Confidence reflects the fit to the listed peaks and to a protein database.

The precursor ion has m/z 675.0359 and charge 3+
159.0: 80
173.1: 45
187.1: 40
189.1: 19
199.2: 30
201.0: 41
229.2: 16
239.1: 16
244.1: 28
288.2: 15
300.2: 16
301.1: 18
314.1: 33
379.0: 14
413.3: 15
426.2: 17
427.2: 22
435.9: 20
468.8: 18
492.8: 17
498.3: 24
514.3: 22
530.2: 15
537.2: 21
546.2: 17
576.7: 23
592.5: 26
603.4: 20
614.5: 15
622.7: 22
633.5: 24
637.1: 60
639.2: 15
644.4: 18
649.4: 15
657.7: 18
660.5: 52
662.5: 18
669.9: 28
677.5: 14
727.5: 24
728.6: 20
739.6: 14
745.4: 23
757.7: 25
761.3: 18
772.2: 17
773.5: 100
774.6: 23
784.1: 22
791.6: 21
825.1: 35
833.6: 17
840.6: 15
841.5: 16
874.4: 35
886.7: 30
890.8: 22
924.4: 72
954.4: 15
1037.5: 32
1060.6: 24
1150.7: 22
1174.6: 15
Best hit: DADRIVGLLEANELRNPK
Confidence: secure
PTMs: none; Formula: C86H147N27O29; Calculated monoisotopic mass: 2022.0858 Da; Mass error: +0.0 ppm; Backbone bonds with an ion: 11 of 17; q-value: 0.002; Source protein: Septum site-determining protein MinD (Ccel_2558, B8I6C1); Location: 151-168; Protein's organism: Ruminiclostridium cellulolyticum; Order not shown by the fragments: D3-V6, L9-A11, P17-K18
Ions assigned:
159.0  a2
187.1  b2
244.1  y2
314.1  y5 2+
379.0  y6 2+
435.9  y7 2+
514.3  y4
592.5  y10 2+
637.1  y17 3+
677.5  y12 2+
727.5  b7
833.6  b15 2+
840.6  b8
890.8  b16 2+

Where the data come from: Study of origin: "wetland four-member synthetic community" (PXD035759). The sample: organism: Ruminiclostridium cellulolyticum + Desulfovibrio vulgaris + Methanospirillum hungatei + Methanosaeta concilii; strain: H10 + Hildenborough + JF-1 + GP6; material: cells (quad-culture cell pellet); medium: modified VM medium with 10 g/L cellulose. Protease: trypsin. Fragment spectra were generated by HCD and measured on LTQ Orbitrap Elite. Fragment tolerance: 0.5 m/z.